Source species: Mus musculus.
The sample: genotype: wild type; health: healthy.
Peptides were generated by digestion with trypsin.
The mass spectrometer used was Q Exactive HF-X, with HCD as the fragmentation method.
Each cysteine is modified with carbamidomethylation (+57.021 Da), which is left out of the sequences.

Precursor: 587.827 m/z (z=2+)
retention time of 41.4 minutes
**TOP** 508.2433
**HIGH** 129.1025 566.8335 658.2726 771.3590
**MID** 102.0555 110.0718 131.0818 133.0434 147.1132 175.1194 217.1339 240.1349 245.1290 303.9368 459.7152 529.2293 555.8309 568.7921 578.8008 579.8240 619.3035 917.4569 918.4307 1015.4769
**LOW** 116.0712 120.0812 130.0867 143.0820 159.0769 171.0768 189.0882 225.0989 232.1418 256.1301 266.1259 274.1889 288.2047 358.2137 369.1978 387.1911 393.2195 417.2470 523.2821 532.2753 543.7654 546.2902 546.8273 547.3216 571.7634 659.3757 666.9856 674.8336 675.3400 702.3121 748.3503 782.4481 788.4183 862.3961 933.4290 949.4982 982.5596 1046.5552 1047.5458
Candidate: KPLNTLDVM[Oxidation]K (99%)
Mods: oxidation on M9; Elemental formula: C51H91N13O16S; Calculated monoisotopic mass: 1173.6427 Da; Intensity explained: 24%; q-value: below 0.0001; Source protein: Synaptopodin-2 (Synpo2, Q91YE8); Measured neutral mass: 1173.639 Da
Explained peaks:
129.1025 y1-H2O
130.0867 y1-NH3
147.1132 y1
393.2195 y3
508.2433 y4
555.8309 parent-CH4SO^2
782.4481 b7
949.4982 y8
982.5596 y9-CH4SO
1046.5552 y9
Apparently also in the isolation window: SHYSNIEANESEEVR, charge 3, m/z 588.60; its peaks: y1 175.1194, b2 225.0989, y2 274.1889, y4 532.2753, y5 619.3035, y6 748.3503, y7 862.3961, y8 933.4290